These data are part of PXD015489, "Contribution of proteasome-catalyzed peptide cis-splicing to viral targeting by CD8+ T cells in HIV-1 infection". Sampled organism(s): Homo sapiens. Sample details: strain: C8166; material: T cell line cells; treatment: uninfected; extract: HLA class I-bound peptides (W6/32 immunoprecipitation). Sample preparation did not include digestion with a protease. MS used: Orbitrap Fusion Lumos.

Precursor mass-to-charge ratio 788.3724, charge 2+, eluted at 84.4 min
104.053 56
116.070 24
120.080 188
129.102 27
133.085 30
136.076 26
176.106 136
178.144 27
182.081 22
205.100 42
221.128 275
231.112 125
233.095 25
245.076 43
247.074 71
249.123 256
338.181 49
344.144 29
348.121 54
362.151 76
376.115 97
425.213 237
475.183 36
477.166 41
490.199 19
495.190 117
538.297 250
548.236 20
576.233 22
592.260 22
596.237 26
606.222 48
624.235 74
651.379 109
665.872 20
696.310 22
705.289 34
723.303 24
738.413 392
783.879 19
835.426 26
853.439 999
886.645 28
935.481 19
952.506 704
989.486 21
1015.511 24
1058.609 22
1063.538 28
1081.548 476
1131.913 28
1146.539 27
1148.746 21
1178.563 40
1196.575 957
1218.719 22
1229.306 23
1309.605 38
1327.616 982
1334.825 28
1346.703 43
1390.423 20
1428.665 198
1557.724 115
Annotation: y1 at 182.081, y2 at 338.181, y3 at 425.213, y4 at 538.297, y5 at 651.379, y6 at 738.413, y7 at 853.439, y8 at 952.506, y9 at 1081.548, y10 at 1196.575, y11 at 1327.616, y12 at 1428.665, b2 at 249.123, b4 at 495.190, b5 at 624.235, b6 at 723.303, y7-H2O at 835.426, y8-NH3 at 935.481, y9-H2O at 1063.538, y10-H2O at 1178.563, y11-H2O at 1309.605, b2-H2O at 231.112, b3-H2O at 362.151, b5-H2O at 606.222, b6-H2O at 705.289, a2 at 221.128, a5 at 596.237, int(TM-CO) at 205.100, int(TM) at 233.095, int(DE) at 245.076, int(MD) at 247.074, int(DEV) at 344.144, int(TMD) at 348.121, int(MDE) at 376.115, int(MDEV) at 475.183, int(TMDE) at 477.166, immonium M at 104.053, immonium F at 120.080, immonium Y at 136.076
Candidates, best first:
- FTMDEVDSLLSRY 99%
Modifications: none
Elemental formula: C69H106N16O24S
Precursor error: +1.0 ppm
Share of listed intensity explained: 90%
Bonds covered: 12 of 12
Protein: Zinc finger FYVE domain-containing protein 26 (ZFYVE26, Q68DK2)
Protein positions: 1712-1724
Taxon: Homo sapiens
Measured neutral mass: 1574.730 Da
Order not fixed by the main ion series: none